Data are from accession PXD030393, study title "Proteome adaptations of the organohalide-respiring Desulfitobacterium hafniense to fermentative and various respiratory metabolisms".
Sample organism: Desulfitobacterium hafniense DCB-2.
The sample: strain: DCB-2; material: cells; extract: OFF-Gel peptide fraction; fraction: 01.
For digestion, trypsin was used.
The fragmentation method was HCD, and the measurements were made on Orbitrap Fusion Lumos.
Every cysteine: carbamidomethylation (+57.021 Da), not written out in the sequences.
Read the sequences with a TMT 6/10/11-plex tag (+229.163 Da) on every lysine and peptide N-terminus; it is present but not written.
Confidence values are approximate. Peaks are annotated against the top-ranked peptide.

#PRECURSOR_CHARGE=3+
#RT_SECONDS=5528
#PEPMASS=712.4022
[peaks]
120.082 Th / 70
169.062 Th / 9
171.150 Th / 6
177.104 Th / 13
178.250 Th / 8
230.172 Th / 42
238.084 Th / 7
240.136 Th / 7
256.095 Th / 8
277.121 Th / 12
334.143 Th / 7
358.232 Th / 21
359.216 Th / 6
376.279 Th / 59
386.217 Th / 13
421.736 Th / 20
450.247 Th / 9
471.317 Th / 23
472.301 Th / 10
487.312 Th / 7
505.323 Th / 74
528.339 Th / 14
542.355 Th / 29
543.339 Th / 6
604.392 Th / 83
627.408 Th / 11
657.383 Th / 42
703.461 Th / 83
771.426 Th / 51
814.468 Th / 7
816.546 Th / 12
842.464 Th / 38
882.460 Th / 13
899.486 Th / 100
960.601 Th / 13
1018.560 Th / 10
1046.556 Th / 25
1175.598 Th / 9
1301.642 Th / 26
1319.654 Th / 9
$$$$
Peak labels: {"120.082": "imm. F", "230.172": "intact tag", "277.121": "FE internal", "334.143": "GFE internal", "358.232": "b1", "376.279": "y1", "471.317": "b2", "487.312": "y2-H2O", "505.323": "y2", "542.355": "b3", "604.392": "y3", "657.383": "b4", "703.461": "y4", "771.426": "b5", "814.468": "a6", "816.546": "y5", "842.464": "b6", "882.460": "b7-NH3", "899.486": "b7", "960.601": "y7", "1018.560": "a8", "1046.556": "b8", "1175.598": "b9", "1301.642": "b11-H2O", "1319.654": "b11"}
ID: QIAN(+0.98)NAGFEGSIVVEK
Reliability: probable, 95%
Molecular formula: C89[13C]8H157N21[15N]2O30; Calculated mass: 2134.1676 Da; Precursor mass error: +8.0 ppm; Matched intensity: 85%; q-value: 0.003; Protein match: Chaperonin GroEL (groEL, B8FNT7); Taxon: Desulfitobacterium hafniense